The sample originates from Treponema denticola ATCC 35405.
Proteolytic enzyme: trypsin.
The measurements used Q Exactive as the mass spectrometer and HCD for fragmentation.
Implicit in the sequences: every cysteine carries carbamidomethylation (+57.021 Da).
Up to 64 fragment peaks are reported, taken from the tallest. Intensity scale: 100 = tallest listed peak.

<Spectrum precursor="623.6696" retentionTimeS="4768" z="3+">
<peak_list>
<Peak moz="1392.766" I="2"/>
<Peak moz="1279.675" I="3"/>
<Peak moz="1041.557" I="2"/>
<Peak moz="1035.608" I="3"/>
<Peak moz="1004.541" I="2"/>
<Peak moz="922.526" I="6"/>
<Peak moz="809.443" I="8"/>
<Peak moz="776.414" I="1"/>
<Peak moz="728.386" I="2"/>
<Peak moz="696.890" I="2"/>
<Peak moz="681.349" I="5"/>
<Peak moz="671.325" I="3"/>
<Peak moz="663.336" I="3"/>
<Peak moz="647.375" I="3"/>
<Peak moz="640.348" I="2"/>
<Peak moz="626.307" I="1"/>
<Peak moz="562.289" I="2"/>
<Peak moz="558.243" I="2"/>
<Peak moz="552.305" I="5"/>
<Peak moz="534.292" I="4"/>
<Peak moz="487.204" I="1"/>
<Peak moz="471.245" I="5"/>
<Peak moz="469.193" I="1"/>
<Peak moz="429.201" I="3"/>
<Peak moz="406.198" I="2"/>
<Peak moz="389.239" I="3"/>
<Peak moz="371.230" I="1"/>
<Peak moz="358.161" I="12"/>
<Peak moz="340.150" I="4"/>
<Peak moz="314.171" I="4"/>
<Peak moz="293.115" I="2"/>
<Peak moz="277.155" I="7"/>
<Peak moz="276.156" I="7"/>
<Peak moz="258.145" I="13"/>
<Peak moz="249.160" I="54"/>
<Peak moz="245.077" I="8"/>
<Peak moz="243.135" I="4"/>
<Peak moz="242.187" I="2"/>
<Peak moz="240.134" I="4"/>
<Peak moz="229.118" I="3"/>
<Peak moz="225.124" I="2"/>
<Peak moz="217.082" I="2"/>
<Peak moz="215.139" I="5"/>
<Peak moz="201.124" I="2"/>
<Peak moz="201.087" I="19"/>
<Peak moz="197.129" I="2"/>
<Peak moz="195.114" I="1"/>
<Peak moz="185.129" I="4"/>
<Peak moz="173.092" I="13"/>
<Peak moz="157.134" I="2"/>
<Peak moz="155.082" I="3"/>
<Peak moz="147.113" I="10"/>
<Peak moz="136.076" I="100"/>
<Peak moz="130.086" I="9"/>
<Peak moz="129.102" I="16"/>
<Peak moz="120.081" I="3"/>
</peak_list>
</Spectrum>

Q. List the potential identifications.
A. YIAELDELLKEYIEK
Certainty: 0.99

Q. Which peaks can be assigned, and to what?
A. {"y1-H2O": 129.102, "y1-NH3": 130.086, "imm(Y)": 136.076, "y1": 147.113, "int. IA-CO": 157.134, "int. AE-CO": 173.092, "int. IA": 185.129, "int. AE": 201.087, "int. LD-CO": 201.124, "int. EL-CO": 215.139, "int. DE-CO": 217.082, "int. EL-H2O": 225.124, "int. LD": 229.118, "int. LK": 242.187, "int. EL": 243.135, "int. DE": 245.077, "a2": 249.160, "y2-H2O": 258.145, "y2": 276.156, "b2": 277.155, "int. EY": 293.115, "int. IAE": 314.171, "int. ELD-H2O": 340.150, "int. ELD": 358.161, "y3-H2O": 371.230, "y3": 389.239, "int. EYI": 406.198, "int. AELD": 429.201, "int. LDEL": 471.245, "int. ELDE": 487.204, "y4-H2O": 534.292, "y4": 552.305, "y10²⁺": 640.348, "y5-H2O": 663.336, "y5": 681.349, "y11²⁺": 696.890, "y6": 809.443, "y7": 922.526, "y8": 1035.608, "y10": 1279.675, "y11": 1392.766}

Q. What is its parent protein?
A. ABC transporter, substrate-binding protein, putative (TDE_2226, Q73KJ2), residues 197 to 211.

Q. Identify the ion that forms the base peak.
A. At m/z 136.076 the ion is imm(Y), which denotes the immonium ion of tyrosine.